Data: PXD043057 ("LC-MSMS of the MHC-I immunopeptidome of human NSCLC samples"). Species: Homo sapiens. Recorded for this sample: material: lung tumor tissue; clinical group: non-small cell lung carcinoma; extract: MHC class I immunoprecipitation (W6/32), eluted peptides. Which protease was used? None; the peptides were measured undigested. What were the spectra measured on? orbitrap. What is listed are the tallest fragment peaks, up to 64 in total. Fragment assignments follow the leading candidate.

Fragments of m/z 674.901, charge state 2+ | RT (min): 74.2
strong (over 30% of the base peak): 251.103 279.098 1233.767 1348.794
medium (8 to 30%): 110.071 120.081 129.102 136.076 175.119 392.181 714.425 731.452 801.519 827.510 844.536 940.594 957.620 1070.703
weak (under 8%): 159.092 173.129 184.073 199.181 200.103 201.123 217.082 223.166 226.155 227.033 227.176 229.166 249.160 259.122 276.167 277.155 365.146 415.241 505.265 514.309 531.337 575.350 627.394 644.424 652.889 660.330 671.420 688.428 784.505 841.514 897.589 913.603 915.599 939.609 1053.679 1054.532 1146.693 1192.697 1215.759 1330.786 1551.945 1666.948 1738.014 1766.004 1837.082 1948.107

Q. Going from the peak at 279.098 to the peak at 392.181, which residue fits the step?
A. Gap: 113.083 | Match: leucine or isoleucine (L/I) | Residue mass: 113.084

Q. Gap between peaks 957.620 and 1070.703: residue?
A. Delta = 113.083; match: leucine or isoleucine (L/I) (residue mass 113.084).

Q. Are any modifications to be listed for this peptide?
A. No modifications to list.

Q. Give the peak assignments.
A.
ion	m/z
y1	175.119
y2	276.167
y4	531.337
y5	644.424
y6	731.452
y7	844.536
y8	957.620
y9	1070.703
y10	1233.767
b2	279.098
b3	392.181
b4	505.265
y3-NH3	415.241
y4-NH3	514.309
y5-NH3	627.394
y6-NH3	714.425
y7-NH3	827.510
y8-H2O	939.609
y8-NH3	940.594
y9-NH3	1053.679
y10-H2O	1215.759
a2	251.103
precursor	1348.794
internal LS-CO	173.129
internal IL-CO	199.181
internal LS	201.123
internal IL	227.176
internal YI-CO	249.160
internal YI	277.155
immonium Y	136.076

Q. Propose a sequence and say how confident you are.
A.
- DYILLSLVRTR (high, 99%)

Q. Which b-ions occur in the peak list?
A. b2, b3 and b4.

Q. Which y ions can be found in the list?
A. y1, y2, y4, y5, y6, y7, y8, y9 and y10.

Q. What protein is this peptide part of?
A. RNA helicase aquarius (AQR, O60306), residues 1269 to 1279.

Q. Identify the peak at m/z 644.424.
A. The signal at m/z 644.424 corresponds to y5, namely the last 5 residues (LVRTR), charge 1+.